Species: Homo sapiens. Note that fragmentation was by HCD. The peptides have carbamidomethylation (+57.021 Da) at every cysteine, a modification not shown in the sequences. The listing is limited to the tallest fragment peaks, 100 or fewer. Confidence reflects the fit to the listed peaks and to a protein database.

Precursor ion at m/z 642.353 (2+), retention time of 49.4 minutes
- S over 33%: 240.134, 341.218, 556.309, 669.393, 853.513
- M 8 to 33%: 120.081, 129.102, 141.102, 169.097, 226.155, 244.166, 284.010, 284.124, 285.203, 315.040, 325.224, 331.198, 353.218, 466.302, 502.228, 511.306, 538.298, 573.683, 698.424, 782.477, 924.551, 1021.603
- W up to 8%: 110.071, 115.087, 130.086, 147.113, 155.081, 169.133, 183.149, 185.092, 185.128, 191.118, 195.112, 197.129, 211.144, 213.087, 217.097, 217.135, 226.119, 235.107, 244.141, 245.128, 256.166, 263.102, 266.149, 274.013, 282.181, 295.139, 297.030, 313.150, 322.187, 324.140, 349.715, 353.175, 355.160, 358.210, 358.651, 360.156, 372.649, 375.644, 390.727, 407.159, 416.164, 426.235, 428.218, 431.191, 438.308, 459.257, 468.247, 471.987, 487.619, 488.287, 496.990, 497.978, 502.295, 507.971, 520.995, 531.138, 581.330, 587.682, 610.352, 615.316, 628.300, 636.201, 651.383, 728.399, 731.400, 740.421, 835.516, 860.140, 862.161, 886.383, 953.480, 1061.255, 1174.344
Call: FDPAALLPGASPK [confident]
Modifications: none
Calculated mass: 1282.6921 Da
Cleavages seen: 10 of 12
Protein: CapZ-interacting protein (RCSD1, Q6JBY9)
Precursor neutral mass: 1282.691 Da
Explained peaks:
556.31	y(6)
853.51	y(9)
669.39	y(7)
240.13	int. PAA
511.31	y(11)++
782.48	y(8)
244.17	y(2)
169.10	int. PA
353.22	int. PAAL
924.55	y(10)
141.10	int. PA-CO
120.08	imm. F
1021.60	y(11)
466.30	int. PAALL
538.30	y(6)-H2O
502.23	b(5)
331.20	y(3)
129.10	y(1)-H2O
226.16	y(2)-H2O
284.12	int. DPA
263.10	b(2)
313.15	int. PGAS
615.32	b(6)
235.11	a(2)
147.11	y(1)
211.14	int. LP
651.38	y(7)-H2O
183.15	int. LP-CO
355.16	int. DPAA
459.26	y(5)
130.09	y(1)-NH3
226.12	int. PGA
431.19	b(4)
728.40	b(7)
360.16	b(3)
155.08	int. PG
213.09	int. DP
185.13	int. AL
256.17	int. AAL
502.30	y(11)-H2O++
185.09	int. SP